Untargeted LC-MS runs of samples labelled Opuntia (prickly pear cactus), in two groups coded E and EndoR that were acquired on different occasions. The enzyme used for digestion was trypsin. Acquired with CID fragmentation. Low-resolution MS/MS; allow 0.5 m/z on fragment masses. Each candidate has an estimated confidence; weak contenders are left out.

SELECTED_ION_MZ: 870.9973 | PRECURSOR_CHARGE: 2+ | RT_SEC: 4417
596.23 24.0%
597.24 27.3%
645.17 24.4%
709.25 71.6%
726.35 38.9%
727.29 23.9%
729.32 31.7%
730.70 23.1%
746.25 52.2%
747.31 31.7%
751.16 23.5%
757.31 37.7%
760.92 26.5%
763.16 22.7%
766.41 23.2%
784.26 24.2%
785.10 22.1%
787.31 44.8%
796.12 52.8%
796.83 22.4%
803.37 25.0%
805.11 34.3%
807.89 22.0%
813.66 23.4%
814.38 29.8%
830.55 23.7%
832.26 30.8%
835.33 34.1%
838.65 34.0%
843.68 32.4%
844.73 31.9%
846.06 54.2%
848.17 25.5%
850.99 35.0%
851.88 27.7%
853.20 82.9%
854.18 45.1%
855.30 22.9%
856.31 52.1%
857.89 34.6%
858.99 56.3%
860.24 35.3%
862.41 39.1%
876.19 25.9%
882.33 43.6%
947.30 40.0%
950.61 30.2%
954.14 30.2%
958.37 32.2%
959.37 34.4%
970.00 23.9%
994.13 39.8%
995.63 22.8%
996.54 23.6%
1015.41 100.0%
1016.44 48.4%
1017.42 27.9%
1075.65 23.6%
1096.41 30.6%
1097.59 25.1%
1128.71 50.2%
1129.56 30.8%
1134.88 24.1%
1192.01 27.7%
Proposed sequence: AGNVTGLIGVLNLEGSVK - 90%
Modifications: none; Bond coverage: 6 of 17; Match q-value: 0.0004; Precursor neutral mass: 1739.980 Da
Explained peaks: 746.25 = y7, 958.37 = y9, 1015.41 = y10, 1128.71 = y11, 835.33 = y17++, 726.35 = b8, 882.33 = b10, 995.63 = b11, 596.23 = b7-NH3, 709.25 = b8-NH3, 727.29 = b8 isotope, 747.31 = y7 isotope, 1016.44 = y10 isotope, 1129.56 = y11 isotope